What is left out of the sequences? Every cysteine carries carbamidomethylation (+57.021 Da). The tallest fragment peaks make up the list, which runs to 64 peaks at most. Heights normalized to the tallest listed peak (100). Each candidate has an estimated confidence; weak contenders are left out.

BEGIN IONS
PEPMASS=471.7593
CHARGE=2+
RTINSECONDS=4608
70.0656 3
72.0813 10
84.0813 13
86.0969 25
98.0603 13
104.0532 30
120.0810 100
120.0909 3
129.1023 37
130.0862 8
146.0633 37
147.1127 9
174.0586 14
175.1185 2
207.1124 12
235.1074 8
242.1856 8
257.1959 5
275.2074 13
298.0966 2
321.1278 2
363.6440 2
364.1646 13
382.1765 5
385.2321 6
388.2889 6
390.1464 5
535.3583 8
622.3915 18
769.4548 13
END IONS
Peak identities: 147.1127: y(1) +K, 275.2074: y(2) +K, 388.2889: y(3) +L, 535.3583: y(4) +F, 622.3915: y(5) +S, 769.4548: y(6) +F, 385.2321: y(6)(2+), 174.0586: b(1) +(+42.01)-M, 321.1278: b(2) +F, 129.1023: y(1)-18, 130.0862: y(1)-17, 257.1959: y(2)-18, 390.1464: b(3)-18, 146.0633: a(1), 207.1124: internal FS-28, 235.1074: internal FS, 242.1856: internal LK, 364.1646: internal FSF-18, 382.1765: internal FSF, 84.0813: imm K-17, 86.0969: imm L/I, 104.0532: imm M, 120.0810: imm F
Match: (+42.01)-MFSFLKK [near certain, 99%]
Error: -0.4 ppm | Measured neutral mass: 941.504 Da

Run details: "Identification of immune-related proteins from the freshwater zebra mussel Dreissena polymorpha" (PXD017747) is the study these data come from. Taxonomy: Dreissena polymorpha. The digesting enzyme was trypsin. The instrument used was Q Exactive HF.